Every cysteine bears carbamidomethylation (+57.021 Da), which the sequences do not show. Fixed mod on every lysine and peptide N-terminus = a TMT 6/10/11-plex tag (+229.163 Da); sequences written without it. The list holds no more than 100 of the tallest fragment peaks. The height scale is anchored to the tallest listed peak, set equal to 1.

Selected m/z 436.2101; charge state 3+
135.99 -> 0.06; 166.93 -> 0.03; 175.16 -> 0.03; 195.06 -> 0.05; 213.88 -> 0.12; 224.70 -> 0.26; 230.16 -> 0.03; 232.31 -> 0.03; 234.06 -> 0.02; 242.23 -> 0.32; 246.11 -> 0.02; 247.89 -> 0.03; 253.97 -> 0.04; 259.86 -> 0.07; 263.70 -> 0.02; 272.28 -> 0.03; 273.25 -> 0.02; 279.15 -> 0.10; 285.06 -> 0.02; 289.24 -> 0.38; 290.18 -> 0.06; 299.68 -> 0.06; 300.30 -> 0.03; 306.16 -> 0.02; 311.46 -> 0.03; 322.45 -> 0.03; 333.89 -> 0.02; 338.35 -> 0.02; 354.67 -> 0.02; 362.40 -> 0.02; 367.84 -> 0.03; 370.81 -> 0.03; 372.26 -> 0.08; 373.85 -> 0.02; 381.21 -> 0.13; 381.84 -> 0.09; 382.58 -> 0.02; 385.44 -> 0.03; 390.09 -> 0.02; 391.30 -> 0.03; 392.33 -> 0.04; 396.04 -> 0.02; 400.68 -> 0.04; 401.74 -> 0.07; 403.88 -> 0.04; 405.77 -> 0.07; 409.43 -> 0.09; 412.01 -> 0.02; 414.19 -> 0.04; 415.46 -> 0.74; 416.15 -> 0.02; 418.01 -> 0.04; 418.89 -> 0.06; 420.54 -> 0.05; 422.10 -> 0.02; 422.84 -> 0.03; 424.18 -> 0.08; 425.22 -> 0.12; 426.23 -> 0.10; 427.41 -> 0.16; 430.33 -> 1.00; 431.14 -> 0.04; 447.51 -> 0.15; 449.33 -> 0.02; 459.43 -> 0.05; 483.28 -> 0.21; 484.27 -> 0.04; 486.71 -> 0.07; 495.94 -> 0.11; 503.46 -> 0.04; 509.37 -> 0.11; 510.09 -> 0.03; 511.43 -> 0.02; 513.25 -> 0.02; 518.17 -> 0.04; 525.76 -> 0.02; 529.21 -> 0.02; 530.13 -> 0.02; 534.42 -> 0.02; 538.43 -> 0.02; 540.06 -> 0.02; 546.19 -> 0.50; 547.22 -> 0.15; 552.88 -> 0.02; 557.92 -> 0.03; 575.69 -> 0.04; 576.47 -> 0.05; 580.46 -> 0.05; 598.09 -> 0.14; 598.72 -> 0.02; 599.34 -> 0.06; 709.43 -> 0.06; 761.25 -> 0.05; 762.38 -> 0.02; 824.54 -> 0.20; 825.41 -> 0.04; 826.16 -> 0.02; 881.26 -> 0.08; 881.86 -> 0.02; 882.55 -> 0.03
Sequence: CGVYDGHGGR
Confidence in the match: confident
Other possibilities: none
Modifications: only the fixed ones | Explained intensity: 45% | From protein: PPM-type phosphatase domain-containing protein (PAPYR_430, A0ABQ8UVP2) | Observed mass: 1305.608 Da | Order not fixed by the main ion series: G2-V3
Annotated peaks: 175.16 [y1], 213.88 [y4 2+], 232.31 [y2], 242.23 [y5 2+], 289.24 [y3], 372.26 [y7-H2O 2+], 381.21 [y7 2+], 390.09 [b1], 430.33 [p-H2O 3+], 483.28 [y5], 484.27 [y5 isotope], 546.19 [b3], 547.22 [b3 isotope], 598.09 [y6], 709.43 [b4], 824.54 [b5], 825.41 [b5 isotope], 881.26 [b6]

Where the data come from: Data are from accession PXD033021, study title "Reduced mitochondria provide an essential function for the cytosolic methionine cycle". Sample: Paratrimastix pyriformis. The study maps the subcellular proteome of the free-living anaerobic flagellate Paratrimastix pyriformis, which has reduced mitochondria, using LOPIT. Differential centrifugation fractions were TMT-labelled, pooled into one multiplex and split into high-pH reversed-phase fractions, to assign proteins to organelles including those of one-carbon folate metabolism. Recorded for this sample: material: cells; tmt channels: differential centrifugation subcellular fractions (LOPIT). The peptides come from proteins digested with trypsin. Note that the data were acquired on Orbitrap Fusion with CID fragmentation. Fragment tolerance: 0.5 m/z.